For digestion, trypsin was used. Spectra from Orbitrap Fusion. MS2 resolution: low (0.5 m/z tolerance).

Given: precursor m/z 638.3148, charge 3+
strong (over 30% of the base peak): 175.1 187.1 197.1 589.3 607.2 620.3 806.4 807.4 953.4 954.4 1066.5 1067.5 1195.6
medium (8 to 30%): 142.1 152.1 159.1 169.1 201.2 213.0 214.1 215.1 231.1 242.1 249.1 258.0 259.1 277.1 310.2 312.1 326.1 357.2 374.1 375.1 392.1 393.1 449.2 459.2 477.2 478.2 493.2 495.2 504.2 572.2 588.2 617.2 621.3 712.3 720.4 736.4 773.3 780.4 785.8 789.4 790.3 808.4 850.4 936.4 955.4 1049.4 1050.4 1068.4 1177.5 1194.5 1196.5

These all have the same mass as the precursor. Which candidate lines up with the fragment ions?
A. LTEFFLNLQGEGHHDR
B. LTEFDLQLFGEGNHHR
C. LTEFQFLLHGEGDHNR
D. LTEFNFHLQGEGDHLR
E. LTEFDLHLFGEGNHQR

B, namely LTEFDLQLFGEGNHHR. Totals of matched b and y ions: 8 for A, 15 for B, 6 for C, 7 for D and 8 for E.

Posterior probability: 99%
Assignments:
175.1: y1
187.1: a2
197.1: b2-18
215.1: b2
312.1: y2
326.1: b3-18
449.2: y3
477.2: y8^2
588.2: b5-18
620.3: y5
712.3: y12^2
785.8: y13^2
806.4: y7
807.4: y7 iso1
850.4: y14^2
936.4: y8-17
953.4: y8
1049.4: y9-17
1050.4: y9-17 iso1
1066.5: y9
1177.5: y10-17
1194.5: y10